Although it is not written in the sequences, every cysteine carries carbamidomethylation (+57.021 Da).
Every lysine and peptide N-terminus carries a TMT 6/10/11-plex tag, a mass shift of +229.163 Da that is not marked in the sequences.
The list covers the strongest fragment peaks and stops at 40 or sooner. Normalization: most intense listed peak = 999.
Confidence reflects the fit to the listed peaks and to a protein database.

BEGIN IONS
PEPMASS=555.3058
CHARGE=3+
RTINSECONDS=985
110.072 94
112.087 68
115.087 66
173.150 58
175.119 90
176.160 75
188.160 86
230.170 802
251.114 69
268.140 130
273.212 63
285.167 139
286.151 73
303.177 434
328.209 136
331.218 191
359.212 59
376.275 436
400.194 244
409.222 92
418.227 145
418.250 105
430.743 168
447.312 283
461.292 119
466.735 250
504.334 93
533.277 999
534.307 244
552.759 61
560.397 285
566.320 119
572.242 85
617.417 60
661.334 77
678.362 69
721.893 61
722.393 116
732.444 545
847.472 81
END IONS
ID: TSDQRN[+0.9840]GDIAK
Assignment confidence: 99%
Could also be: none
Elemental formula: C63[13C]8H120N18[15N]2O25
Theoretical neutral mass: 1662.8943 Da
Precursor error: +0.8 ppm
Matched intensity: 65%
Organism: Homo sapiens
Residues the ladder does not order: G7-D8
Assignments: 112.087 [imm. R-NH3], 230.170 [whole tag], 285.167 [internal QR], 331.218 [b1], 376.275 [y1], 400.194 [internal DQR], 409.222 [b5^2+], 418.250 [b2], 447.312 [y2], 466.735 [b6^2+], 533.277 [b3], 552.759 [b8^2+], 560.397 [y3], 566.320 [y8^2+], 661.334 [b4], 732.444 [y5], 847.472 [y6]

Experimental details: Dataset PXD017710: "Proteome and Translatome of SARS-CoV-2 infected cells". organism=Homo sapiens. Sample details: run type: fraction series; material: cells; fraction: 2. The sample was digested using trypsin. Instrument used: Q Exactive HF. Fragmentation used: HCD.